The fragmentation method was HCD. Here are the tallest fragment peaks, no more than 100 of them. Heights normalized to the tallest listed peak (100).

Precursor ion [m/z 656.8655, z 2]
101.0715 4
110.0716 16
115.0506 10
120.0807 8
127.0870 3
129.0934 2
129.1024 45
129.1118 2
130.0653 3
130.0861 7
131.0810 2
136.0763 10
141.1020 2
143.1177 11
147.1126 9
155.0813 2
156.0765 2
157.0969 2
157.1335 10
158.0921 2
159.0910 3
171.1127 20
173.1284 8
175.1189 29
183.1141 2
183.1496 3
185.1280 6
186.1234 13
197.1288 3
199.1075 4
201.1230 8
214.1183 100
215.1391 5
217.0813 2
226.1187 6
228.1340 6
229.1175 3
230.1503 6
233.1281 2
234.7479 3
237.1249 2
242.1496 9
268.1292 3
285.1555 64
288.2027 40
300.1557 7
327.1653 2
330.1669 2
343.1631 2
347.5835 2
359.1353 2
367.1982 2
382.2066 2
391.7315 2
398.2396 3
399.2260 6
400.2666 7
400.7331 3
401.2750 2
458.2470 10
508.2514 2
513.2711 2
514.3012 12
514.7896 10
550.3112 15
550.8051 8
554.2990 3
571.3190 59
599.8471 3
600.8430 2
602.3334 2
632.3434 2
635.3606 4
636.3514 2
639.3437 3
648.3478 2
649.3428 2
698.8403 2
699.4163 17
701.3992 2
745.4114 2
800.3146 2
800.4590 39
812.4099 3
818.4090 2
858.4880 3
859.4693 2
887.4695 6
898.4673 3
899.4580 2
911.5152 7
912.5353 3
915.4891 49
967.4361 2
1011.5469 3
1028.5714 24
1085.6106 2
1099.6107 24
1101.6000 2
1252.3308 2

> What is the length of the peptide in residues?
Length: 12 residues.

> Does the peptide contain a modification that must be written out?
Yes, namely carbamylation on the N-terminus.

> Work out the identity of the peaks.
175.1189 (y1); 288.2027 (y2); 514.3012 (y4); 571.3190 (y5); 699.4163 (y6); 800.4590 (y7); 400.7331 (y7 2+); 915.4891 (y8); 458.2470 (y8 2+); 1028.5714 (y9); 514.7896 (y9 2+); 1099.6107 (y10); 550.3112 (y10 2+); 599.8471 (y11 2+); 115.0506 (b1); 214.1183 (b2); 285.1555 (b3); 398.2396 (b4); 513.2711 (b5); 158.0921 (y1-NH3); 554.2990 (y5-NH3); 391.7315 (y7-H2O 2+); 898.4673 (y8-NH3); 1011.5469 (y9-NH3); 186.1234 (a2); 648.3478 (parent-NH3 2+); 127.0870 (int(GP-CO)); 143.1177 (int(VA-CO)); 155.0813 (int(GP)); 157.1335 (int(AL-CO)); 171.1127 (int(VA)); 185.1280 (int(AL)); 201.1230 (int(LD-CO)); 217.0813 (int(DT)); 229.1175 (int(LD)); 230.1503 (int(TK)); 300.1557 (int(ALD)); 330.1669 (int(LDT)); 399.2260 (int(VALD)); 129.1118 (imm. R)

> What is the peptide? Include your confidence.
{"[Carbamyl]-AVALDTKGPEIR": "99%"}

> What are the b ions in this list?
b1, b2, b3, b4 and b5.

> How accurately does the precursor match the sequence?
Theoretical m/z 656.8646; mass error +1.4 ppm.

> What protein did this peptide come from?
Pyruvate kinase PKM (PKM, P14618), residues 109 to 120.

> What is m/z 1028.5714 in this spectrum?
That peak, m/z 1028.5714, is y9: the last 9 residues (LDTKGPEIR), charge 1+.